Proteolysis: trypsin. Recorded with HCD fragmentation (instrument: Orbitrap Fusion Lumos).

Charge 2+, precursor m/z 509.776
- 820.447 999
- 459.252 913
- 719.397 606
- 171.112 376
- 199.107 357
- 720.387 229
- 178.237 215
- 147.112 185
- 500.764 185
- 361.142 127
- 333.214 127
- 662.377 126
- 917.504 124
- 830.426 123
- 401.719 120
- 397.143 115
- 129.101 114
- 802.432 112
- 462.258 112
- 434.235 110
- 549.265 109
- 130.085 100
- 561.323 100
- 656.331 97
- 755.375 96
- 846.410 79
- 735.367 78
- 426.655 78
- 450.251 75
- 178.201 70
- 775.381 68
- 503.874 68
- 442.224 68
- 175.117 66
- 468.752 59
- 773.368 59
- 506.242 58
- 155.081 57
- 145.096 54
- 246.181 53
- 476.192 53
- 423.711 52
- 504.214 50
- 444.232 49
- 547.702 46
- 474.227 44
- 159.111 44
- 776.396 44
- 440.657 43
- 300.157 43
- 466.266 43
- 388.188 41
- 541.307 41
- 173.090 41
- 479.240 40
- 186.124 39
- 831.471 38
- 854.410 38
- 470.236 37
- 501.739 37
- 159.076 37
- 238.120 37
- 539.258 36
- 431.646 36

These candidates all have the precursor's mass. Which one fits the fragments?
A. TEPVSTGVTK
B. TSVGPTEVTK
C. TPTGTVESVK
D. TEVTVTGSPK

It is C, TPTGTVESVK. Matched b and y fragment ions: 3 for A, 4 for B, 13 for C and 4 for D.

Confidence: 0.99
Fragment annotation:
* 129.101 = y1-H2O
* 130.085 = y1-NH3
* 147.112 = y1
* 159.076 = internal TG
* 171.112 = a2
* 199.107 = b2
* 246.181 = y2
* 300.157 = b3
* 333.214 = y3
* 401.719 = y8-H2O++
* 450.251 = y9-H2O++
* 459.252 = y9++
* 462.258 = y4
* 500.764 = precursor-H2O++
* 561.323 = y5
* 662.377 = y6
* 719.397 = y7
* 773.368 = b8
* 802.432 = y8-H2O
* 820.447 = y8
* 917.504 = y9